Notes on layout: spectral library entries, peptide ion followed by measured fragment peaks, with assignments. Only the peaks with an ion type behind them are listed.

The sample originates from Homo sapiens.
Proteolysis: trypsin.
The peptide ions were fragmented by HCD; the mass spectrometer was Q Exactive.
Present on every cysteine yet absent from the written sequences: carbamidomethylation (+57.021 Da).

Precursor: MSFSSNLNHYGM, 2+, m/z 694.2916
120.081/100 <immonium F>
136.076/28 <immonium Y>
191.084/42 <a2>
201.069/18 <b2-H2O>
219.080/31 <b2>
348.136/27 <b3-H2O>
415.173/14 <internal NHY>
507.204/30 <y4>
621.243/10 <y5>
734.334/8 <y6>
935.411/22 <y8>
1005.421/9 <y9-NH3>
1022.436/21 <y9>
1152.472/8 <y10-NH3>
1256.552/13 <y11>
ID confidence: very high

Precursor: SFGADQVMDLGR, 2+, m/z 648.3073
120.081/29 <immonium F>
158.092/4 <y1-NH3>
175.119/16 <y1>
205.097/10 <internal FG>
207.113/100 <a2>
215.115/3 <y2-NH3>
231.115/3 <internal VM>
232.140/8 <y2>
235.107/23 <b2>
244.093/14 <internal DQ>
274.120/3 <b3-H2O>
292.129/36 <b3>
328.199/3 <y3-NH3>
343.161/4 <internal DQV>
345.157/3 <b4-H2O>
345.224/39 <y3>
363.167/3 <b4>
372.151/3 <internal GADQ>
391.160/3 <internal FGAD>
460.252/15 <y4>
478.193/3 <b5>
591.292/40 <y5>
690.360/25 <y6>
800.411/5 <y7-H2O>
801.389/14 <y7-NH3>
818.416/19 <y7>
933.442/28 <y8>
1004.487/8 <y9>
1044.468/3 <y10-NH3>
1061.505/54 <y10>
ID confidence: very high

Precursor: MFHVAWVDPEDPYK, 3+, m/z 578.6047
120.081/79 <immonium F>
129.102/26 <y1-H2O>
130.086/16 <y1-NH3>
136.076/20 <immonium Y>
147.113/39 <y1>
159.092/37 <immonium W>
215.103/10 <internal VD>
233.129/20 <internal PY-CO>
237.134/10 <internal HV>
261.124/16 <internal PY>
285.134/7 <internal FH>
310.175/17 <y2>
342.130/34 <internal DPE>
374.680/35 <y6++>
384.204/7 <internal FHV>
386.684/8 <b6++>
407.229/94 <y3>
416.175/52 <b3>
515.245/28 <b4>
522.255/20 <y4>
558.284/8 <a5>
586.280/38 <b5>
651.294/16 <y5>
744.367/10 <a6>
748.351/100 <y6>
772.361/32 <b6>
863.381/18 <y7>
ID confidence: very high

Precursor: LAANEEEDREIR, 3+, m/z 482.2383
143.081/4 <internal AA>
157.133/38 <a2>
158.092/6 <y1-NH3>
175.119/31 <y1>
185.128/25 <b2>
186.088/5 <internal AN>
244.093/3 <internal NE>
287.177/19 <y4++>
288.203/38 <y2>
344.691/8 <y5++>
399.237/3 <y3-H2O>
409.211/7 <y6++>
417.248/4 <y3>
473.735/10 <y7++>
529.247/3 <y8-H2O++>
538.256/6 <y8++>
556.317/3 <y4-NH3>
573.341/5 <y4>
586.761/8 <y9-NH3++>
595.274/25 <y9++>
621.785/3 <y10-H2O++>
622.282/5 <y10-NH3++>
630.793/100 <y10++>
657.806/5 <y11-NH3++>
666.311/83 <y11++>
671.347/3 <y5-NH3>
800.396/5 <y6-NH3>
929.430/6 <y7-NH3>
1058.480/6 <y8-NH3>
1157.494/3 <b10>
ID confidence: very high